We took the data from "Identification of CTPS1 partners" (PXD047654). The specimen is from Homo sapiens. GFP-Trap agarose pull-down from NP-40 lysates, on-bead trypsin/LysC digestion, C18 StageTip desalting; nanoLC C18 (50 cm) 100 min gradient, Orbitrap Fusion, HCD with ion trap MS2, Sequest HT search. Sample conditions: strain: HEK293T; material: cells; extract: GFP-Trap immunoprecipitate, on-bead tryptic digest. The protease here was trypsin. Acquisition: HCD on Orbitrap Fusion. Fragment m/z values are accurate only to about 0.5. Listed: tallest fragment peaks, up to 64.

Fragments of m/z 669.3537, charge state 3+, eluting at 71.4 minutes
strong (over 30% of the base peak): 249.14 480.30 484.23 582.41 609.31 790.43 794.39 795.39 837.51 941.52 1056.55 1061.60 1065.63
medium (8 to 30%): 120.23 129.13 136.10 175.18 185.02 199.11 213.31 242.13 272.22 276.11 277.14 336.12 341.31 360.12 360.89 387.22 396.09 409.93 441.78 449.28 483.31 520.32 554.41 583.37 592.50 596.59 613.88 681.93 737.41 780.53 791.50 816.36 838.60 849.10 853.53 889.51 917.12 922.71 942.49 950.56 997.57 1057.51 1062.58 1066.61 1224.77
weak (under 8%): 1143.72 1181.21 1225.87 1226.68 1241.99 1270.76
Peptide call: NVRLVPTGLDFGQEGFTR
Confidence: almost certain
Modified residues: none | Precursor error: +0.6 ppm | Bonds covered: 12 of 17 | Source protein: 28S rRNA (cytosine(4447)-C(5))-methyltransferase (NOP2, P46087) | Location: 536-553 | Stretches of unproven order: N1-L4, P6-T7, G15-F16
Peak identities:
y1 +R: 175.18
y2 +T: 276.11
y4 +GF: 480.30
y5 +E: 609.31
y6 +Q: 737.41
y7 +G: 794.39
y8 +F: 941.52
y9 +D: 1056.55
y11 2+ +GL: 613.88
b4: 483.31
b4 2+: 242.13
b5 +V: 582.41
b7 +PT: 780.53
b8 +G: 837.51
b9 +L: 950.56
b10 +D: 1065.63
a5: 554.41
F immonium: 120.23
b5 13C: 583.37
y7 13C: 795.39
b8 13C: 838.60
y8 13C: 942.49
y9 13C: 1057.51
b10 13C: 1066.61